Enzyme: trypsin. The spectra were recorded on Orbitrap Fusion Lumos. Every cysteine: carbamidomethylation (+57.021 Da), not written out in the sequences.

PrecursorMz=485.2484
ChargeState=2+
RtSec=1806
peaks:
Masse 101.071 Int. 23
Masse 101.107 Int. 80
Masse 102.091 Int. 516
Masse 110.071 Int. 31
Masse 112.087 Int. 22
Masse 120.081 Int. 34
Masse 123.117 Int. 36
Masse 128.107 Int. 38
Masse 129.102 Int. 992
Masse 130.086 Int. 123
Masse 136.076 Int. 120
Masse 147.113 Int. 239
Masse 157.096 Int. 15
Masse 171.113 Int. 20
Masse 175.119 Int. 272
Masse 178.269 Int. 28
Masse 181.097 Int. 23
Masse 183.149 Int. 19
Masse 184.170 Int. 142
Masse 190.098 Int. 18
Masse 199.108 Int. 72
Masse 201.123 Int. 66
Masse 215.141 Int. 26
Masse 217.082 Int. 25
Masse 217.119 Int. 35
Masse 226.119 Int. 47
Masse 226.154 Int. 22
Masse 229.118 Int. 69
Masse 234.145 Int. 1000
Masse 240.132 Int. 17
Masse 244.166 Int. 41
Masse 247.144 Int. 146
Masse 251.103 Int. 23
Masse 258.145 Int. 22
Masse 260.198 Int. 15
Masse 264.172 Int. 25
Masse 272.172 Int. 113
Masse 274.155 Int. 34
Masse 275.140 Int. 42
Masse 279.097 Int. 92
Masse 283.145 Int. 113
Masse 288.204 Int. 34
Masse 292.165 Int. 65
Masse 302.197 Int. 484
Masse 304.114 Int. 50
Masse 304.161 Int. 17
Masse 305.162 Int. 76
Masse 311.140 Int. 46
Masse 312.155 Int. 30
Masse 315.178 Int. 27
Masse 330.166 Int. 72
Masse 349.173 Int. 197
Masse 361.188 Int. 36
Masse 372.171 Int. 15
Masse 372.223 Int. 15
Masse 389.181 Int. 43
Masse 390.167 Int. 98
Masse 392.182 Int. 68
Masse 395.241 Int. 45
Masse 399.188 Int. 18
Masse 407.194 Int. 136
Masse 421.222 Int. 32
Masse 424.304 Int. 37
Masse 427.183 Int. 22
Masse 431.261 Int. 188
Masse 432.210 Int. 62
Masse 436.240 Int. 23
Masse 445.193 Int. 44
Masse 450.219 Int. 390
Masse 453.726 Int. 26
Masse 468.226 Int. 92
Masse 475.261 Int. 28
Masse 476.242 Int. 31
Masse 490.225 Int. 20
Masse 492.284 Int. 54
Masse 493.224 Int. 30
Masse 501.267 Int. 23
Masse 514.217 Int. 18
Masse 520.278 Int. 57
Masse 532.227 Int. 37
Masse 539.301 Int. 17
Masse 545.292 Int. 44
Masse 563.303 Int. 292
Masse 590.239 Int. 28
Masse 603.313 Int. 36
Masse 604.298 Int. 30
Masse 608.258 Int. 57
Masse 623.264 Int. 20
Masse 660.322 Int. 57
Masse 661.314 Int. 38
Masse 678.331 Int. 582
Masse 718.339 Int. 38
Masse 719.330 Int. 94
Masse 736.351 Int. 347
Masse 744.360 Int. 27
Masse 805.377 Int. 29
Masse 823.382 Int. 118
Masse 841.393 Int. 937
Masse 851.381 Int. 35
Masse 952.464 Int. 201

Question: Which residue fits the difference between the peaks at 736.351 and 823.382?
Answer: The distance between the peaks is 87.031, which fits the residue mass of serine (S), 87.032.

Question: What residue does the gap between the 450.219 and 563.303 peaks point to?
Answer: The distance between the peaks is 113.084, which fits the residue mass of leucine or isoleucine (L/I), 113.084.

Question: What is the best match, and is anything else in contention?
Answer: KYDITDSK (99%)

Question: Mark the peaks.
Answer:
- y1, 147.113
- y2, 234.145
- y3, 349.173
- y4, 450.219
- y5, 563.303
- y6, 678.331
- y7, 841.393
- b2, 292.165
- b3, 407.194
- b4, 520.278
- b6, 736.351
- b7, 823.382
- y1-H2O, 129.102
- y1-NH3, 130.086
- y2-NH3, 217.119
- y4-H2O, 432.210
- y5-H2O, 545.292
- y6-H2O, 660.322
- b2-H2O, 274.155
- b2-NH3, 275.140
- b3-H2O, 389.181
- b3-NH3, 390.167
- b5-H2O, 603.313
- b5-NH3, 604.298
- b6-H2O, 718.339
- b6-NH3, 719.330
- b7-H2O, 805.377
- a1, 101.107
- a2, 264.172
- a4, 492.284
- precursor-H2O^2, 476.242
- int DI-CO, 201.123
- int IT, 215.141
- int TD, 217.082
- int DI, 229.118
- int YD-CO, 251.103
- int YD, 279.097
- int TDS, 304.114
- int DIT-H2O, 312.155
- int DIT, 330.166
- int YDI, 392.182
- int DITD, 445.193
- immonium Y, 136.076

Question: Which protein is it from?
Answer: Uncharacterized protein (g.25368, A0A1B6EQF5, Cuerna arida), residues 32 to 39.

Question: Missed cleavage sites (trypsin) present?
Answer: The number of missed sites is 1: after K1.